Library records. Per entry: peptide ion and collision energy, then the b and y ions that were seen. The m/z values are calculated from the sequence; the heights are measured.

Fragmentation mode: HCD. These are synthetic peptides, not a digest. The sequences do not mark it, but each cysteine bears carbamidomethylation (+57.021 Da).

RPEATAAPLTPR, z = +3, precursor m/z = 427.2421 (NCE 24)
(175.119,2) (y1)
(254.161,2) (b2)
(272.172,4) (y2)
(278.148,2) (b5^2)
(292.182,92) (y5^2)
(313.666,5) (b6^2)
(327.700,5) (y6^2)
(349.185,7) (b7^2)
(373.219,22) (y3)
(383.204,1) (b3)
(454.241,3) (b4)
(486.303,21) (y4)
(555.289,11) (b5)
(583.356,100) (y5)
(626.326,74) (b6)
(654.393,5) (y6)
(697.363,56) (b7)
(725.430,2) (y7)

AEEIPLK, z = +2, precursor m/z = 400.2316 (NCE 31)
(147.113,22) (y1)
(201.087,25) (b2)
(260.197,14) (y2)
(330.130,7) (b3)
(357.250,100) (y3)
(470.334,10) (y4)
(599.376,15) (y5)
(728.419,9) (y6)

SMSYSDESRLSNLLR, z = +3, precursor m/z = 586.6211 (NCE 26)
(175.119,1) (y1)
(219.080,10) (b2)
(306.112,3) (b3)
(479.793,2) (y8^2)
(544.315,3) (y9^2)
(601.828,3) (y10^2)
(645.344,18) (y11^2)
(726.876,17) (y12^2)
(770.392,100) (y13^2)
(835.912,1) (y14^2)

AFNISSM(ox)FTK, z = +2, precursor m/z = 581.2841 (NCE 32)
(147.113,6) (y1)
(219.113,44) (b2)
(248.160,9) (y2)
(333.156,42) (b3)
(395.229,11) (y3)
(446.240,2) (b4)
(542.264,6) (y4)
(629.296,24) (y5)
(716.328,100) (y6)
(829.412,31) (y7)
(943.455,48) (y8)

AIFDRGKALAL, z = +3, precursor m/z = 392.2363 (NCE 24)
(132.102,4) (y1)
(185.128,10) (b2)
(203.139,5) (y2)
(364.742,3) (y7^2)
(394.724,5) (b7^2)
(422.256,3) (y8^2)
(430.243,11) (b8^2)
(486.785,4) (b9^2)
(495.790,100) (y9^2)
(552.332,12) (y10^2)
(788.441,4) (b7)
(859.478,3) (b8)

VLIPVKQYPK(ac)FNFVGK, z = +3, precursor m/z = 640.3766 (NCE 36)
(147.113,23) (y1)
(204.134,27) (y2)
(213.160,100) (b2)
(303.203,13) (y3)
(450.271,6) (y4)
(489.774,15) (y8^2)
(564.314,15) (y5)
(699.382,14) (y11^2)
(711.382,20) (y6)
(797.443,8) (y13^2)
(881.488,4) (y7)
(978.541,60) (y8)
(1141.604,25) (y9)
(1269.663,4) (y10)

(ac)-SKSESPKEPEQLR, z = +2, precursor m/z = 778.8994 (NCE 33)
(175.119,33) (y1)
(258.145,9) (b2)
(288.203,4) (y2)
(345.177,14) (b3)
(416.262,13) (y3)
(474.219,11) (b4)
(498.777,10) (y8^2)
(542.293,7) (y9^2)
(561.251,9) (b5)
(635.302,6) (b11^2)
(642.357,100) (y5)
(650.331,14) (y11^2)
(714.378,11) (y12^2)
(771.400,25) (y6)
(786.399,5) (b7)
(899.495,12) (y7)
(915.442,10) (b8)
(996.547,89) (y8)
(1083.579,42) (y9)
(1212.622,13) (y10)
(1299.654,18) (y11)

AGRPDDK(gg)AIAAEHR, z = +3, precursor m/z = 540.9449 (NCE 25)
(175.119,6) (y1)
(285.167,6) (b3)
(292.151,7) (y5^2)
(312.178,12) (y2)
(348.693,17) (y6^2)
(384.212,6) (y7^2)
(427.709,14) (b7^2)
(441.220,11) (y3)
(463.228,55) (b8^2)
(497.247,9) (b5)
(505.281,8) (y8^2)
(512.258,44) (y4)
(519.770,54) (b9^2)
(555.289,23) (b10^2)
(562.794,5) (y9^2)
(583.295,100) (y5)
(590.807,8) (b11^2)
(612.274,11) (b6)
(655.328,7) (b12^2)
(668.834,5) (y11^2)
(696.379,45) (y6)
(723.858,5) (b13^2)
(767.416,17) (y7)
(854.411,9) (b7)
(925.449,21) (b8)

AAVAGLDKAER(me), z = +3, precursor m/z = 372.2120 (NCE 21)
(143.081,12) (b2)
(189.135,1) (y1)
(242.150,4) (b3)
(316.672,1) (y5^2)
(373.214,2) (y6^2)
(389.214,2) (y3)
(401.725,25) (y7^2)
(437.243,66) (y8^2)
(486.777,100) (y9^2)
(517.309,2) (y4)
(522.296,31) (y10^2)
(632.336,4) (y5)
(802.442,3) (y7)
(873.479,2) (y8)

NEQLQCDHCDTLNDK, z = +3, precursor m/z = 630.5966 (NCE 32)
(147.113,22) (y1)
(244.093,45) (b2)
(262.140,28) (y2)
(353.174,16) (y6^2)
(372.151,37) (b3)
(376.183,34) (y3)
(489.267,4) (y4)
(501.719,15) (y8^2)
(559.233,5) (y9^2)
(590.314,35) (y5)
(639.248,71) (y10^2)
(703.277,26) (y11^2)
(705.341,13) (y6)
(759.819,100) (y12^2)
(823.849,21) (y13^2)
(865.372,23) (y7)
(888.370,11) (y14^2)
(1002.431,21) (y8)
(1117.458,11) (y9)
(1277.489,16) (y10)

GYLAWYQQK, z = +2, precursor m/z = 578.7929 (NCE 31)
(147.113,24) (y1)
(221.092,61) (b2)
(275.171,17) (y2)
(334.176,70) (b3)
(376.690,10) (y5^2)
(403.230,13) (y3)
(405.213,18) (b4)
(468.751,9) (y7^2)
(550.282,9) (y8^2)
(566.293,55) (y4)
(591.293,9) (b5)
(752.373,95) (y5)
(823.410,100) (y6)
(936.494,36) (y7)

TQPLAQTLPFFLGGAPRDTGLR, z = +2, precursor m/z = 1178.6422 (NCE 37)
(175.119,37) (y1)
(230.114,68) (b2)
(327.166,14) (b3)
(345.224,6) (y3)
(440.250,6) (b4)
(446.272,100) (y4)
(511.287,24) (b5)
(561.299,13) (y5)
(752.407,21) (y14^2)
(808.949,12) (y15^2)
(814.453,10) (y7)
(859.473,5) (y16^2)
(999.533,5) (y10)
(1064.089,51) (y20^2)
(1503.807,18) (y14)
(1911.012,9) (b18)

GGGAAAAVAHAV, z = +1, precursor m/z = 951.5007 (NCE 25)
(314.146,3) (b5)
(326.182,46) (y3)
(385.183,8) (b6)
(397.219,50) (y4)
(456.220,19) (b7)
(496.288,20) (y5)
(555.289,30) (b8)
(567.325,14) (y6)
(626.326,37) (b9)
(638.362,8) (y7)
(709.399,5) (y8)
(763.385,86) (b10)
(780.436,2) (y9)
(834.422,100) (b11)
(837.458,4) (y10)

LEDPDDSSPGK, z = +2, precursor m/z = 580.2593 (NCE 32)
(147.113,4) (y1)
(204.134,5) (y2)
(243.134,55) (b2)
(301.187,52) (y3)
(358.161,30) (b3)
(388.219,12) (y4)
(401.682,37) (y8^2)
(459.196,15) (y9^2)
(475.251,15) (y5)
(590.278,13) (y6)
(705.305,14) (y7)
(802.358,100) (y8)
(917.385,65) (y9)
(1046.427,14) (y10)